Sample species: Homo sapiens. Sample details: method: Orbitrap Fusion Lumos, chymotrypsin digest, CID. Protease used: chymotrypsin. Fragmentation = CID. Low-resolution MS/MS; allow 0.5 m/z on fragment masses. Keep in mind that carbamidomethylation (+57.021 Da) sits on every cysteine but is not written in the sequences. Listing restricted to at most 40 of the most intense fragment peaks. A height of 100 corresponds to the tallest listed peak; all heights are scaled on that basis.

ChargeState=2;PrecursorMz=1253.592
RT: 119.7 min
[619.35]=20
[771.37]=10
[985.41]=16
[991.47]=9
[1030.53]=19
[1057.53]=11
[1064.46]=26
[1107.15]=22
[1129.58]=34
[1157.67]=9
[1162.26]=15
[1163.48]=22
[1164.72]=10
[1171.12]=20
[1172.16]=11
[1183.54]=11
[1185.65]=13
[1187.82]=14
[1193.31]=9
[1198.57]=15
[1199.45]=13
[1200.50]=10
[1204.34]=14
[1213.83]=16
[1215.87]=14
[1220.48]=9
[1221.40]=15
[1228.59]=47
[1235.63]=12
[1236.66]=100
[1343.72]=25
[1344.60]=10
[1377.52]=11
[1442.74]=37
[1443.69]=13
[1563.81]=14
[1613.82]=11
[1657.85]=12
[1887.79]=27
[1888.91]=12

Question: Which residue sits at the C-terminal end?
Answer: F (phenylalanine).

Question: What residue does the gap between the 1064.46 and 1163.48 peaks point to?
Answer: The residue mass of valine (V) is 99.07, which matches the gap of 99.02.

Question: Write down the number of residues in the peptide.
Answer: A total of 22 residues.

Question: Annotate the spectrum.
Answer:
619.35	y5
1064.46	y9
1163.48	y10
1377.52	y12
771.37	b7
1030.53	b9
1129.58	b10
1228.59	b11
1343.72	b12
1442.74	b13
1657.85	b15
1887.79	b17
1057.53	b19++
1107.15	b20++
1171.12	b21++
1344.60	b12 M+1
1443.69	b13 M+1
1888.91	b17 M+1

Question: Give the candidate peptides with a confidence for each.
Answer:
1) SRTPEVTCVVVDVSQDDPEVQF (99%)

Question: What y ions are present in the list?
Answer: y5, y9, y10 and y12.

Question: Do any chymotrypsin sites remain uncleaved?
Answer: No missed sites.